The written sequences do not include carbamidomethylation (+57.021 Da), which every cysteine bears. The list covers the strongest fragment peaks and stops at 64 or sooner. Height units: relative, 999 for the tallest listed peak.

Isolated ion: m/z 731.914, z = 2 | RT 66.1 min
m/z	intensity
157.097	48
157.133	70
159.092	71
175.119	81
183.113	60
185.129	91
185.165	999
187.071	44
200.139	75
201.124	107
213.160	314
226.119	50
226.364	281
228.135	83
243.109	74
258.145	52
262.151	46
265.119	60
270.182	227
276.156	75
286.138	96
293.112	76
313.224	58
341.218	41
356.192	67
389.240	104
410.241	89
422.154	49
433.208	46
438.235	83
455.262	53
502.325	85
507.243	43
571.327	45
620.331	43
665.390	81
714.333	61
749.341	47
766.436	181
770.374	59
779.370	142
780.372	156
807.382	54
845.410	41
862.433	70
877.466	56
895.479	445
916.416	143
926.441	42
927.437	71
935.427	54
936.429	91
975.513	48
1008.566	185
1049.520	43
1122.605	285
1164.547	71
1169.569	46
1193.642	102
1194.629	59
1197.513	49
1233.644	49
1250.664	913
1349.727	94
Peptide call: IVGANIETYLLEK, probability 99%
Mods: none
Chemical formula: C67H111N15O21
Monoisotopic mass: 1461.8079 Da
Share of listed intensity explained: 65%
Bonds covered: 11 of 12
Neutral mass: 1461.813 Da
Termini: one end was not made by the enzyme
Order taken from the database: E12-K13
Fragment ions: internal-VG at 157.097 | a2 at 185.165 | internal-NI-CO at 200.139 | b2 at 213.160 | internal-NI at 228.135 | internal-GAN at 243.109 | y2-H2O at 258.145 | internal-TY at 265.119 | b3 at 270.182 | y2 at 276.156 | a4 at 313.224 | b4 at 341.218 | internal-GANI at 356.192 | y3 at 389.240 | b5-NH3 at 438.235 | b5 at 455.262 | y4 at 502.325 | internal-IETY at 507.243 | y5 at 665.390 | y6 at 766.436 | y7-H2O at 877.466 | y7 at 895.479 | y8 at 1008.566 | y9 at 1122.605 | y10 at 1193.642 | y11-NH3 at 1233.644 | y11 at 1250.664 | y12 at 1349.727

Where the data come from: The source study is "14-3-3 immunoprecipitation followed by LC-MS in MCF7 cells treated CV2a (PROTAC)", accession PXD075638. Source species: Homo sapiens. Sample details: strain: MCF7; material: cells; extract: pan-14-3-3 immunoprecipitation. Enzyme: trypsin. Tandem mass spectra were obtained on Orbitrap Exploris 480 by means of HCD fragmentation.